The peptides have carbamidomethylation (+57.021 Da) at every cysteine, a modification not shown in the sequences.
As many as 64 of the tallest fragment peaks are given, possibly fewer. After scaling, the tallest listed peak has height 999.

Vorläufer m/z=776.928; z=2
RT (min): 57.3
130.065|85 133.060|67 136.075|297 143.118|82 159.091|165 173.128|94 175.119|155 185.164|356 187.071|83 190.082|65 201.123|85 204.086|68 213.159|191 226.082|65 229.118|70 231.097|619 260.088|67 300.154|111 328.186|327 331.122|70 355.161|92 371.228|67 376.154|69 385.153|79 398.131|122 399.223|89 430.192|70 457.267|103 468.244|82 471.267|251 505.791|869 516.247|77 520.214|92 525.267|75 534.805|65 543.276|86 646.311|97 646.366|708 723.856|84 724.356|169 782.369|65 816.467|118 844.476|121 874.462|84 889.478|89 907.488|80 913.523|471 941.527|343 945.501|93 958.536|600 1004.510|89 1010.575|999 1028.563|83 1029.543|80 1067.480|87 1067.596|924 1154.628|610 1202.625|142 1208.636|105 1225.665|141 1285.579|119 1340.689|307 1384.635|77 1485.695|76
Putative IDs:
1. VLDASGPPGLPNFLR (99%)
Modified residues: none | Molecular formula: C71H113N19O20 | Bond coverage: 9 of 14 | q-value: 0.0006 | Measured neutral mass: 1551.841 Da
Marked peaks:
175.119	y1+
185.164	a2+
187.071	DA internal
201.123	LD-CO internal
213.159	b2+
229.118	LD internal
300.154	LDA internal
328.186	b3+
331.122	DASG internal
371.228	a4+
399.223	b4+
457.267	y8++
468.244	b5-H2O+
505.791	y9++
525.267	b6-H2O+
543.276	b6+
646.366	y5+
816.467	y7+
889.478	b10-H2O+
907.488	b10+
913.523	y8+
1010.575	y9+
1067.596	y10+
1154.628	y11+
1208.636	y12-NH3+
1225.665	y12+
1340.689	y13+

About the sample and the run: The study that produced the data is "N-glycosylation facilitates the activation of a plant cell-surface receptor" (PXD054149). The sample derives from Arabidopsis thaliana. The study investigates how N-glycosylation of the plant receptor kinase MIK2 promotes recognition of SCOOP peptides and co-receptor BAK1 binding. MIK2-HA was immunopurified from transgenic Arabidopsis seedlings and its N-glycosylation sites were mapped by LC-MS/MS; a single run is provided. The sample: material: seedlings, MIK2-HA gel band; genotype: 35S::MIK2-HA overexpression; time: 2 weeks; medium: 1/2 MS plates; extract: anti-HA immunoprecipitation, in-gel trypsin digest. Digestion was done with trypsin. Data were collected with HCD fragmentation on Orbitrap Fusion Lumos.